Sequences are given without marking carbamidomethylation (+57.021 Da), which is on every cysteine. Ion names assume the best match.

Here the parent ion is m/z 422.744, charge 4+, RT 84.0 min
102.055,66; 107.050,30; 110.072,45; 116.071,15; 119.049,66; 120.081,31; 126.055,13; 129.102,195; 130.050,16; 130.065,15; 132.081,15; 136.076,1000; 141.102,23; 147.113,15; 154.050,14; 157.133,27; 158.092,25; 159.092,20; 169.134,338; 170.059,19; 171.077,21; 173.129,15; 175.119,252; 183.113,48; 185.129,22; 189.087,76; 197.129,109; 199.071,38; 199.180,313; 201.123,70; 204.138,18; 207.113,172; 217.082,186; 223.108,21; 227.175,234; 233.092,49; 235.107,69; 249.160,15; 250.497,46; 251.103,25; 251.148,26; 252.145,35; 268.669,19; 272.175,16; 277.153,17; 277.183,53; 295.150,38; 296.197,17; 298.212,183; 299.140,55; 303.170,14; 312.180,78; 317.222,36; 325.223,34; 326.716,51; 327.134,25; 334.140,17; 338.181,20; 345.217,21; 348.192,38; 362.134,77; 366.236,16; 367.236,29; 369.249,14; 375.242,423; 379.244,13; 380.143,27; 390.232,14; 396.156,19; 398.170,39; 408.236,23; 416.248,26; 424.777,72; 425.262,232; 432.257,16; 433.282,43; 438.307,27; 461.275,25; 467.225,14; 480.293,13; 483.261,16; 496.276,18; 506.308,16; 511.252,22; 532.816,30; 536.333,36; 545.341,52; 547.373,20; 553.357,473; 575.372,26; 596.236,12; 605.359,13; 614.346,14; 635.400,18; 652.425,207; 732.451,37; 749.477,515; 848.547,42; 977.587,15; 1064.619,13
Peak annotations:
imm E: 102.055
imm H: 110.072
imm Y: 136.076
internal-IA-CO: 157.133
y1-NH3+: 158.092
internal-VP-CO: 169.134
y1+: 175.119
internal-IA: 185.129
internal-SE-CO: 189.087
internal-VP: 197.129
internal-SE-H2O: 199.071
a2+: 199.180
internal-AY-CO: 207.113
internal-SE: 217.082
internal-YS-CO: 223.108
b2+: 227.175
internal-YS-H2O: 233.092
internal-AY: 235.107
y6+++: 250.497
internal-YS: 251.103
internal-LH: 251.148
y4-NH3++: 268.669
y4++: 277.183
y2-NH3+: 295.150
internal-VPV: 296.197
b3+: 298.212
internal-YY-CO: 299.140
y2+: 312.180
internal-PVK: 325.223
y5++: 326.716
internal-YY: 327.134
internal-IAY: 348.192
internal-YSE-H2O: 362.134
y6++: 375.242
internal-KLH: 379.244
internal-YSE: 380.143
internal-AYY: 398.170
y3-NH3+: 408.236
y7++: 424.777
y3+: 425.262
a4+: 433.282
internal-PVKL: 438.307
b4+: 461.275
y8-H2O++: 480.293
internal-IAYY: 511.252
y9++: 532.816
y4-NH3+: 536.333
y4+: 553.357
y10++: 614.346
y5-NH3+: 635.400
y5+: 652.425
y6-NH3+: 732.451
y6+: 749.477
y7+: 848.547
y8+: 977.587
y9+: 1064.619
Leading candidate: LIAYYSEVPVKLHR 99%
Mods: none
Chemical formula: C80H126N20O20
Theoretical neutral mass: 1686.9457 Da
Explained intensity: 84%
Cleavages seen: 12 of 13
Residues the ladder does not order: none

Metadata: The sample was obtained from Homo sapiens. Cleavage enzyme: trypsin. The data were collected using HCD fragmentation.